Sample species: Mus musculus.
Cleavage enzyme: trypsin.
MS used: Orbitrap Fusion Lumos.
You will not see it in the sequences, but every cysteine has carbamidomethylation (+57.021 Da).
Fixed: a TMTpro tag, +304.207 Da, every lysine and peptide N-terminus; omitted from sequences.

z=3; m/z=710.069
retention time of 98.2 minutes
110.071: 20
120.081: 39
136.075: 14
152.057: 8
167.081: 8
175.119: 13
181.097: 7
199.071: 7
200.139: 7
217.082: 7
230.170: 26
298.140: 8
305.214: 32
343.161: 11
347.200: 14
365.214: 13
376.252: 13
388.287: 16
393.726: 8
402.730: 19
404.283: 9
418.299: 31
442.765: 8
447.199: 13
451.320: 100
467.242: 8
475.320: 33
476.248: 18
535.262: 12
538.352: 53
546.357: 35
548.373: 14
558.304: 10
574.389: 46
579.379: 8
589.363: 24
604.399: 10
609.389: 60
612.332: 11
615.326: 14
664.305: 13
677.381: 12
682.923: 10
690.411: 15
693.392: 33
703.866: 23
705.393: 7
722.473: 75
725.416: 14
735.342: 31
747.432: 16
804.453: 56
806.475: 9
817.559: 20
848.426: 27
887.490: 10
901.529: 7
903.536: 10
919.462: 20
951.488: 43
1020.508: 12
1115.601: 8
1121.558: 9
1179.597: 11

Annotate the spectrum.
- y1, 451.320
- y2, 538.352
- y3, 609.389
- y4, 722.473
- b1, 418.299
- b2, 475.320
- b3, 589.363
- b4, 690.411
- b5, 747.432
- b6, 804.453
- b7, 951.488
- b9, 1179.597
- b7-CH4SO, 887.490
- b9-CH4SO, 1115.601
- internal LDN, 343.161
- whole tag, 305.214

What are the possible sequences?
IGNTGGM(+15.99)LDNILASK
P(correct): 99%